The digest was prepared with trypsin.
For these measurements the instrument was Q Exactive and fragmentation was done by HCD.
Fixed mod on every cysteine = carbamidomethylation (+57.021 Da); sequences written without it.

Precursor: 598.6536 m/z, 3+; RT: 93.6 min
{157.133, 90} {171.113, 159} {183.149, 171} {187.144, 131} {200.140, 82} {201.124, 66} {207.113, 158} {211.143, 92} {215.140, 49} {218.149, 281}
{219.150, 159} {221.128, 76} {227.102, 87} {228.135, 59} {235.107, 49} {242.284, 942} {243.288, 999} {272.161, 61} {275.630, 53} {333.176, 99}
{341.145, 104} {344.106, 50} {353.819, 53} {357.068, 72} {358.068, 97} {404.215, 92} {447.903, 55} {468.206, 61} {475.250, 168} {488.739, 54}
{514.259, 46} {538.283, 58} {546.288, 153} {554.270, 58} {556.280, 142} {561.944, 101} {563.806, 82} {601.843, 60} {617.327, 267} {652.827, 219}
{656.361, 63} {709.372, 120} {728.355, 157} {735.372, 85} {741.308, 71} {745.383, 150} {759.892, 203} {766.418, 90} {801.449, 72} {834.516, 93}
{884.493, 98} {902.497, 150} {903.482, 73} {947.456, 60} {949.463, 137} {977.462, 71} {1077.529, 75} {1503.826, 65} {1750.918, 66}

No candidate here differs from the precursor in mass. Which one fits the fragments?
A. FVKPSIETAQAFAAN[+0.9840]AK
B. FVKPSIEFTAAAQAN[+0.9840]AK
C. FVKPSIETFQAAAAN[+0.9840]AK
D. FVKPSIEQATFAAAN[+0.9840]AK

Answer: C

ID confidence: firm
Peak assignments:
200.140	y2-H2O
201.124	y2-NH3
218.149	y2
219.150	a2
228.135	b4-NH3 2+
333.176	y3
404.215	y4
475.250	y5
488.739	y10-NH3 2+
546.288	y6
617.327	y7
652.827	y13-H2O 2+
728.355	y8-NH3
745.383	y8
801.449	b7
884.493	b8-H2O
902.497	b8